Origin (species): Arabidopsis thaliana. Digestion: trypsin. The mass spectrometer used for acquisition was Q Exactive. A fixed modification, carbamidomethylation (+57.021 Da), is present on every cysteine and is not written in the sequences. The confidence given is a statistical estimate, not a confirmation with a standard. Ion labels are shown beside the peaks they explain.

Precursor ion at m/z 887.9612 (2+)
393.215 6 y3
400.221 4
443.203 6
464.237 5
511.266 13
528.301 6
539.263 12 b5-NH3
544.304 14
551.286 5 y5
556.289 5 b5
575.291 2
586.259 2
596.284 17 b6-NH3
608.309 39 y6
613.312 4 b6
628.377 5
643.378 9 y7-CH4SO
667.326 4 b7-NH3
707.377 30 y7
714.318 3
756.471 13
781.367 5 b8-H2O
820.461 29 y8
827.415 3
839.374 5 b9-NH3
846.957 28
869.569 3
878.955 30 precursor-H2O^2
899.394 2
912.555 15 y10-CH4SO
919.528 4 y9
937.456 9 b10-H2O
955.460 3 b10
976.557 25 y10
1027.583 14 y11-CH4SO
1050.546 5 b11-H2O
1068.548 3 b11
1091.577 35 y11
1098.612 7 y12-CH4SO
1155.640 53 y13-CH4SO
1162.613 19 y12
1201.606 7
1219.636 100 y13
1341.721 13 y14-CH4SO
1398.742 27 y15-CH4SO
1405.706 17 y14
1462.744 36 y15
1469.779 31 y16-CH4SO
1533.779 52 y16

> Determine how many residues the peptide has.
It has 18 residues.

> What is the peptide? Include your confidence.
QIAGWGADGVIVGSAM[+15.9949]VK
Assignment confidence: very strong
Also possible: none

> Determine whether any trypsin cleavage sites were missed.
Missed sites: 0.

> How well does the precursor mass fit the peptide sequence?
Error in ppm: -0.3 (calculated m/z 887.9615).